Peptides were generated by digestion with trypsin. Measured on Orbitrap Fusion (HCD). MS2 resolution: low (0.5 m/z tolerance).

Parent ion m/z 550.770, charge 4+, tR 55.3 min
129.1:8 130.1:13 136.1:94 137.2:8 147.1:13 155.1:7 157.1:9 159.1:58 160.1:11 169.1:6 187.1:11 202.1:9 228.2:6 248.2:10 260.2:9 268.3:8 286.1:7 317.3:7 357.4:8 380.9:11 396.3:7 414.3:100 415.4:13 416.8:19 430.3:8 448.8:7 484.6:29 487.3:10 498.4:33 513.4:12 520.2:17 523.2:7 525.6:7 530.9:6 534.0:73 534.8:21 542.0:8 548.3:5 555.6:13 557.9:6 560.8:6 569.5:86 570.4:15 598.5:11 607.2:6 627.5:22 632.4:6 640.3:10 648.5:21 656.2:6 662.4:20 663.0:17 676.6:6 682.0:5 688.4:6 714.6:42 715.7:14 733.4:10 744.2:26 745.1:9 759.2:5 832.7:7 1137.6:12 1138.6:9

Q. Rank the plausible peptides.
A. VGAQHSHDYAAWYSNVPGLK - 0.99

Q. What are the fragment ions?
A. 147.1 (y1), 260.2 (y2), 317.3 (y3), 414.3 (y4), 513.4 (y5), 627.5 (y6), 714.6 (y7), 157.1 (b2), 228.2 (b3), 416.8 (b8++), 498.4 (b9++), 534.0 (b10++), 1137.6 (b11), 569.5 (b11++), 662.4 (b12++), 744.2 (b13++), 396.3 (y4-H2O), 733.4 (y13-H2O++), 129.1 (a2 or y1-H2O), 136.1 (imm(Y)), 159.1 (imm(W)), 415.4 (y4 M+1), 715.7 (y7 M+1), 1138.6 (b11 M+1)

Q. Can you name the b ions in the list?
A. b2, b3, b8, b9, b10, b11, b12 and b13.